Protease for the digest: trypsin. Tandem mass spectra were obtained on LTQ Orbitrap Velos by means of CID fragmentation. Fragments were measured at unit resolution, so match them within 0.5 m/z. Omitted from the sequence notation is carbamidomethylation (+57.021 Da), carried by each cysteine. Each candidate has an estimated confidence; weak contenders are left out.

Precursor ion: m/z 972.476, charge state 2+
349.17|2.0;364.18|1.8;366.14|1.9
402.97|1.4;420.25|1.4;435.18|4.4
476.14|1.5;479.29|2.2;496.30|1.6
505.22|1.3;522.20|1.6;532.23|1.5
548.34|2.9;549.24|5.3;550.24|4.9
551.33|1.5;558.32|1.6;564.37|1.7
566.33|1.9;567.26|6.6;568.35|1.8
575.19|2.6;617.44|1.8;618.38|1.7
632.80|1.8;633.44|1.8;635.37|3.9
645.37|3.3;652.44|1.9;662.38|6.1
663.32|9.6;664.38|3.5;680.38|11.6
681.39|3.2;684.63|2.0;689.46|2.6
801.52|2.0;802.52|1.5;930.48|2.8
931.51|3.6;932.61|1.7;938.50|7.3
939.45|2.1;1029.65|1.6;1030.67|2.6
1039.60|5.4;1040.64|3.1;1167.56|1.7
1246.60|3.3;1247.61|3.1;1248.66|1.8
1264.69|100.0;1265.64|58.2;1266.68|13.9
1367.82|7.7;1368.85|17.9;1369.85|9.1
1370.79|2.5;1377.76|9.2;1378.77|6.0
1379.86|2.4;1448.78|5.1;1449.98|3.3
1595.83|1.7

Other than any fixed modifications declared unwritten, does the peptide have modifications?
Modifications to report: none.

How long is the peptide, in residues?
18 residues in total.

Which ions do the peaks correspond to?
420.25	y4
938.50	y9
1039.60	y10
1264.69	y12
689.46	y13^2
1448.78	y14
349.17	b3
496.30	b4
479.29	b4-17
549.24	b5-18
663.32	b6-17
680.38	y6 or b6
1377.76	y13 or b13
664.38	b6-17 iso1
939.45	y9 iso1
1040.64	y10 iso1
1265.64	y12 iso1

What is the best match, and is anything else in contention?
  NSFFALPQTGNSIFSGEK - 0.98